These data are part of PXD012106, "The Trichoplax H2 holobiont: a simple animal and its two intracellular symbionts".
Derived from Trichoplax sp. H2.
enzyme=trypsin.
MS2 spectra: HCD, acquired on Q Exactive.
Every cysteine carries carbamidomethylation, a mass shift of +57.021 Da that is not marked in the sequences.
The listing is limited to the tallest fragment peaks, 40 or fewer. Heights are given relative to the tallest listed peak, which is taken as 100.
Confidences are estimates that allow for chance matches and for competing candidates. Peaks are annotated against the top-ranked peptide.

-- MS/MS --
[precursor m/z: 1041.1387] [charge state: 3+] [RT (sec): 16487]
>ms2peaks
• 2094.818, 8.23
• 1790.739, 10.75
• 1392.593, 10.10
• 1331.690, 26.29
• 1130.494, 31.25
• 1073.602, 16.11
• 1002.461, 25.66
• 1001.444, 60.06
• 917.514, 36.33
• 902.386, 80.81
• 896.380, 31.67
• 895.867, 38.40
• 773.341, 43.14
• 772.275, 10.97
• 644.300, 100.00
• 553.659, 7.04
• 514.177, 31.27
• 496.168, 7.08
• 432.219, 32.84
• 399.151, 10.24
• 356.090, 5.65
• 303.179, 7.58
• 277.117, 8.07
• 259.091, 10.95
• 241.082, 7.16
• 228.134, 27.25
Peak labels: y3 +GAR = 303.179, y4 +E = 432.219, y6 +PD = 644.300, y7 +E = 773.341, y8 +E = 902.386, y9 +V = 1001.444, y10 +E = 1130.494, y12 +DF = 1392.593, y16 = 1790.739, y16^2 = 895.867, b2 +LN = 228.134, b8 = 917.514, b10 +GV = 1073.602, b12 +EE = 1331.690, int(EE-18) = 241.082, int(EE) = 259.091, int(FE) = 277.117, int(EPDG) = 399.151, int(PDGED) = 514.177
First choice: LNLADKYVGVEEPDGEDFEVEEPDEGAR (strong, 90%)
Mods: none; Cleavages seen: 12 of 27; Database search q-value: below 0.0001; Protein: Large ribosomal subunit protein uL18 (TRIADDRAFT_37180, B3RNF8); Position in protein: 113-140; Neutral mass: 3120.394 Da; Order taken from the database: L1-N2, L3-V8, G9-V10, P13-E16, D17-F18, P23-D24, G26-R28